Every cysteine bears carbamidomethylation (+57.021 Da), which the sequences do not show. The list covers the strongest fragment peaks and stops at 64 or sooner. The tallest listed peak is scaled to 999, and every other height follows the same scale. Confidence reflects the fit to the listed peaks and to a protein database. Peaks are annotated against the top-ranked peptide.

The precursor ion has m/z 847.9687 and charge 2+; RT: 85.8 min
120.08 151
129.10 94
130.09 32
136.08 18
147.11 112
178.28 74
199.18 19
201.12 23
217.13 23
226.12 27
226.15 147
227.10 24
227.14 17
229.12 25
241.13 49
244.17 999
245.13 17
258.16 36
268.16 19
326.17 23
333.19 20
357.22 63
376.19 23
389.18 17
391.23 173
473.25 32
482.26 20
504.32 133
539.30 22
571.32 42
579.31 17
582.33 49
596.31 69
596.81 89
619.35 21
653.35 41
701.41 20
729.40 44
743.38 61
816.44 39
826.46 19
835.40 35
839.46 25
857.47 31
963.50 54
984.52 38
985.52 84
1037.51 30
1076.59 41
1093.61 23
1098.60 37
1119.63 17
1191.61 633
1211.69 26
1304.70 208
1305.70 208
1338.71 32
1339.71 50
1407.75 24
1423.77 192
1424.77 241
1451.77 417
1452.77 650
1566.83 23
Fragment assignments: y1 +K (147.11), y2 +P (244.17), y3 +F (391.23), y4 +I (504.32), y5 +D (619.35), y11 (1338.71), b2 +TR (258.16), b3 +V (357.22), b5 +PQ (582.33), b6 +F (729.40), b7 +S (816.44), b8 +F (963.50), b8++ (482.26), b9 +L (1076.59), b10 +D (1191.61), b10++ (596.31), b11 +I (1304.70), b12 +F (1451.77), y1-H2O (129.10), y1-NH3 (130.09), y2-H2O (226.15), y2-NH3 (227.14), b2-NH3 (241.13), b8-H2O++ (473.25), a6 (701.41), a12 (1423.77), precursor-NH3++ (839.46), internal LD-CO (201.12), internal FP-CO (217.13), internal PQ (226.12), internal LD (229.12), internal FP (245.13), internal FLD (376.19), immonium F (120.08), b10++ isotope (596.81), b11 isotope (1305.70), y11 isotope (1339.71), a12 isotope (1424.77), b12 isotope (1452.77)
Shortlist:
1) TRVPQFSFLDIFPK (almost certain)
Mods: none
Mass error: +2.2 ppm
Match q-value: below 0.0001
Source protein: E3 ubiquitin-protein ligase RNF213 (RNF213, Q63HN8)
Taxon: Homo sapiens
Observed mass: 1693.923 Da

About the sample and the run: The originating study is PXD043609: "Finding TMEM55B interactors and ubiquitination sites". The sample under study is from Homo sapiens. Sample conditions: strain: U2OS; material: cells; genotype: overexpression of TMEM55B-GFP; extract: GFP immunoprecipitation, gel bands. The enzyme used for digestion was trypsin. Acquisition: HCD on Orbitrap Fusion Lumos.